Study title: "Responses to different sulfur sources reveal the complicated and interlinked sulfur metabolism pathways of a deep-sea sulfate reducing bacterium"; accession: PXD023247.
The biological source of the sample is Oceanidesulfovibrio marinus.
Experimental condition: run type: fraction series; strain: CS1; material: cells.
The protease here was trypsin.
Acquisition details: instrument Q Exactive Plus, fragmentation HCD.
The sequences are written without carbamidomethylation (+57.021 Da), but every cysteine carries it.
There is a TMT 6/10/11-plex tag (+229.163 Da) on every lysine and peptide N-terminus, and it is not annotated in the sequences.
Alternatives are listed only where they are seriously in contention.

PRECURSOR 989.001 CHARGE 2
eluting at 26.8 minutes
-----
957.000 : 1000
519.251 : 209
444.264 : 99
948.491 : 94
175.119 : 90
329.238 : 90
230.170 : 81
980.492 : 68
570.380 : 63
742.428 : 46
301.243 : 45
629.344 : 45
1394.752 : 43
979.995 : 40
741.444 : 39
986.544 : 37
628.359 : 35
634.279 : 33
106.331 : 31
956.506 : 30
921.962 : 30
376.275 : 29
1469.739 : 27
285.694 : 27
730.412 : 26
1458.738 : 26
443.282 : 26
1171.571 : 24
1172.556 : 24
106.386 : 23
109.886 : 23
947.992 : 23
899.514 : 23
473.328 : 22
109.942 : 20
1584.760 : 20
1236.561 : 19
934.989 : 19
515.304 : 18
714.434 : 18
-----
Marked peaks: 175.119 [y1] | 230.170 [intact tag] | 301.243 [a1] | 329.238 [b1] | 443.282 [b2] | 519.251 [y4] | 628.359 [b4] | 634.279 [y5] | 741.444 [b5] | 899.514 [b7] | 957.000 [prec-CH4SO²⁺] | 979.995 [prec-H2O²⁺] | 980.492 [prec-NH3²⁺] | 986.544 [b8] | 1172.556 [y11-CH4SO] | 1236.561 [y11] | 1394.752 [b12-CH4SO] | 1458.738 [b12] | 1584.760 [y15-CH4SO]
ID: VNANIGTSPM[+15.9949]LN[+0.9840]NTER
Match probability: 99%
Modified residues: oxidation on M10 and deamidation on N12
Elemental formula: C78[13C]4H138N23[15N]O30S
Calculated monoisotopic mass: 1975.9836 Da
Matched intensity: 73%
Bond coverage: 9 of 15
Neutral mass: 1975.987 Da
Residues whose order the peaks leave open: A3-N4, G6-T7, P9-L11, N13-E15